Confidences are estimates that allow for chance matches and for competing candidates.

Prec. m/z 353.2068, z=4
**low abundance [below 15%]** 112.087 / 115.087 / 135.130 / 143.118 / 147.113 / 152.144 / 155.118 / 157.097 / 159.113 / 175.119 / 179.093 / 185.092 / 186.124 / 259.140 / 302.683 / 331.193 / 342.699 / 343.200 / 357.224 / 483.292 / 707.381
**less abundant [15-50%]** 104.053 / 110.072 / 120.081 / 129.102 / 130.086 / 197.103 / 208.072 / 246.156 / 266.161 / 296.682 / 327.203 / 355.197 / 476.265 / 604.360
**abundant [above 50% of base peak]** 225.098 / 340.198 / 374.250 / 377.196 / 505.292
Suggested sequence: VSHKPSGLVMARK
Reliability: fairly confident, 90%
Other candidates: none close
Chemical formula: C61H108N20O16S
Theoretical neutral mass: 1408.7973 Da
Explained intensity: 42%
Backbone bonds with an ion: 4 of 12
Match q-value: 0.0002
Protein's organism: Mus musculus
Residues the ladder does not order: V1-L8, A11-R12
Fragment assignments: 104.053 is immonium M, 110.072 is immonium H, 112.087 is immonium R-NH3, 129.102 is y1-H2O, 130.086 is y1-NH3, 147.113 is y1, 159.113 is a2, 302.683 is y5 2+, 355.197 is PSGL internal, 357.224 is y3-NH3, 374.250 is y3, 505.292 is y4, 604.360 is y5

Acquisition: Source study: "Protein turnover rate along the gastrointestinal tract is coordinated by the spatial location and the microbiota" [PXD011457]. The sample originates from Mus musculus. The digest was prepared with trypsin. Frag. method: HCD.